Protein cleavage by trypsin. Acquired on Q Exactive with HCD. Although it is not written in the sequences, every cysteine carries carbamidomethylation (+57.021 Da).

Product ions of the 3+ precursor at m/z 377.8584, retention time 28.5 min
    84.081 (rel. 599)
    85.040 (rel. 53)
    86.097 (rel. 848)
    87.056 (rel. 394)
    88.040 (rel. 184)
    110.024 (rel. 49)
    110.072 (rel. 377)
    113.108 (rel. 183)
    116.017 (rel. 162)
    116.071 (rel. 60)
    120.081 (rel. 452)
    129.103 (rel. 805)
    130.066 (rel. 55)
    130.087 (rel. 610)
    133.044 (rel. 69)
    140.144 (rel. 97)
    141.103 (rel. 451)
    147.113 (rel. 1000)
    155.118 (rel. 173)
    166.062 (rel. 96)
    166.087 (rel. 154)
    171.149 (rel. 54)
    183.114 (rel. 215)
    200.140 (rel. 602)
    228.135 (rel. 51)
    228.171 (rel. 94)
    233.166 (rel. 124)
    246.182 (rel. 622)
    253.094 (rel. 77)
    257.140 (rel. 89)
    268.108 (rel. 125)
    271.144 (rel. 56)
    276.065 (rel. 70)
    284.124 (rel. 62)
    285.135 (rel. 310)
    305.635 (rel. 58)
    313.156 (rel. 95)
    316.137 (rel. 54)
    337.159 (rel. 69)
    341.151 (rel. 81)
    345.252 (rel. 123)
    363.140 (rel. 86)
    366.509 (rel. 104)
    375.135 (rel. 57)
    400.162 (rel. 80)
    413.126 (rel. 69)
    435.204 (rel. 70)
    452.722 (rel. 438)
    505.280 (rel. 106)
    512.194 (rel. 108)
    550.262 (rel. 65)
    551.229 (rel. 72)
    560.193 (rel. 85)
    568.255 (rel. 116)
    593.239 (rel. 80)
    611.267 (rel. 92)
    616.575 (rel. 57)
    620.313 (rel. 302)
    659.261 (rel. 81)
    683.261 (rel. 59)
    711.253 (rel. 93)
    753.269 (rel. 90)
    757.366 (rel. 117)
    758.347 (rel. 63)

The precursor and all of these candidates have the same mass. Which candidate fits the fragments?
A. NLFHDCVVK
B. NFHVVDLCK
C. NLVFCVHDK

Answer A: NLFHDCVVK. For the b and y ions, the match counts are 8 for A, 1 for B and 3 for C.

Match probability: 0.99
Explained peaks: y1 = 147.11, imm. L/I = 86.10, y1-H2O = 129.10, y2 = 246.18, y1-NH3 = 130.09, a2 = 200.14, imm. K-NH3 = 84.08, imm. F = 120.08, y7(2+) = 452.72, a1 = 87.06, imm. H = 110.07, int FH = 285.14, y5 = 620.31, imm. D = 88.04, y3 = 345.25, y6 = 757.37, int HDCV = 512.19, y4 = 505.28, y2-H2O = 228.17, int FH-CO = 257.14, int FHDC = 560.19, int FHD = 400.16, int HD = 253.09, int DC = 276.07, imm. C(cam) = 133.04, int HDC = 413.13, b5-NH3(2+) = 305.64, int DCV = 375.14, b2 = 228.14